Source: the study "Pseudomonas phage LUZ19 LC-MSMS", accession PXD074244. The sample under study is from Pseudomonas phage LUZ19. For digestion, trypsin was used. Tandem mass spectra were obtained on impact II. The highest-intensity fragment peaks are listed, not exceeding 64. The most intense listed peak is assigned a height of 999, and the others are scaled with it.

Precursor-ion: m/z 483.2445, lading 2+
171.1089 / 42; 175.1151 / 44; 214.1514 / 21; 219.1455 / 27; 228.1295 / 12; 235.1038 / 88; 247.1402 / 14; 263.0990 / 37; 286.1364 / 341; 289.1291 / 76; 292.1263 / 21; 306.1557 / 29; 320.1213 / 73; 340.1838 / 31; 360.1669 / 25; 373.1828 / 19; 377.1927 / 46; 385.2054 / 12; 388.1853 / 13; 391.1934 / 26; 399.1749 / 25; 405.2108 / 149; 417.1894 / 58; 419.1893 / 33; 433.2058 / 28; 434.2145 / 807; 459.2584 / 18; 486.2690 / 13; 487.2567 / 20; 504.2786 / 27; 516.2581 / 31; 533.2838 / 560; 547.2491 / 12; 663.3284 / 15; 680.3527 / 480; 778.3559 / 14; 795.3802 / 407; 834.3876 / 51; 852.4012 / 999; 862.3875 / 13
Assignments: 171.11 b2; 175.12 y1; 263.10 int(DF); 286.14 b3; 289.13 y2-NH3; 306.16 y2; 320.12 int(GDF); 360.17 y3-NH3; 377.19 y3; 405.21 a4; 417.19 y4-NH3; 419.19 int(GDFV); 433.21 b4; 434.21 y4; 516.26 y5-NH3; 533.28 y5; 663.33 y6-NH3; 680.35 y6; 778.36 y7-NH3; 795.38 y7; 834.39 y8-H2O; 852.40 y8
Best match: LGDFVGAMR
Confidence: almost certain
Chemical formula: C42H68N12O12S | Calculated monoisotopic mass: 964.4800 Da | Precursor error: -5.8 ppm | Intensity explained: 91% | Cleavages seen: 8 of 8 | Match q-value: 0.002 | Protein match: Internal virion protein (gp37, A9J7C5) | Protein's organism: Pseudomonas phage | Observed mass: 964.474 Da